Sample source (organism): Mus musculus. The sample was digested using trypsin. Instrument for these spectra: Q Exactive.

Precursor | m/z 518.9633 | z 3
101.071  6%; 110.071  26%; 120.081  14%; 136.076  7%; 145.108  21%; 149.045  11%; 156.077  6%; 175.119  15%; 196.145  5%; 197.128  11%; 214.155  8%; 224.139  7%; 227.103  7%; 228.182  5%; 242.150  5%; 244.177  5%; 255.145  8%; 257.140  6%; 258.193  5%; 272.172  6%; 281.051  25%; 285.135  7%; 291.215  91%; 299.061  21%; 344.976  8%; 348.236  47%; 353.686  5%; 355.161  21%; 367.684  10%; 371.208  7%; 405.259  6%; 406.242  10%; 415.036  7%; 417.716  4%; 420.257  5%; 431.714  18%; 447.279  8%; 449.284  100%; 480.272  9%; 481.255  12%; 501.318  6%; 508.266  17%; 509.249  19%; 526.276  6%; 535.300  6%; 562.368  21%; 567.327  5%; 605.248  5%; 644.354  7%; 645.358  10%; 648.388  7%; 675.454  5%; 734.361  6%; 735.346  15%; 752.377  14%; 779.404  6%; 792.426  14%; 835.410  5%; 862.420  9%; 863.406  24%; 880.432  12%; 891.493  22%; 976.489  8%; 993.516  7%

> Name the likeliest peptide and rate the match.
QLFHPEQLITGK[+144.1021] 0.99

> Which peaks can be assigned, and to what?
y1 291.215, y2 348.236, y3 449.284, y4 562.368, y5 675.454, b2 242.150, b4 526.276, b6 752.377, b7 880.432, b8 993.516, b2-H2O 224.139, b3-H2O 371.208, b4-H2O 508.266, b4-NH3 509.249, b6-H2O 734.361, b6-NH3 735.346, b6-H2O²⁺ 367.684, b7-H2O 862.420, b7-NH3 863.406, b7-H2O²⁺ 431.714, b8-NH3 976.489, a1 101.071, a2 214.155, PE internal 227.103, FH-CO internal 257.140, FH internal 285.135, PEQ internal 355.161, Imm-H 110.071, Imm-F 120.081, intact tag 145.108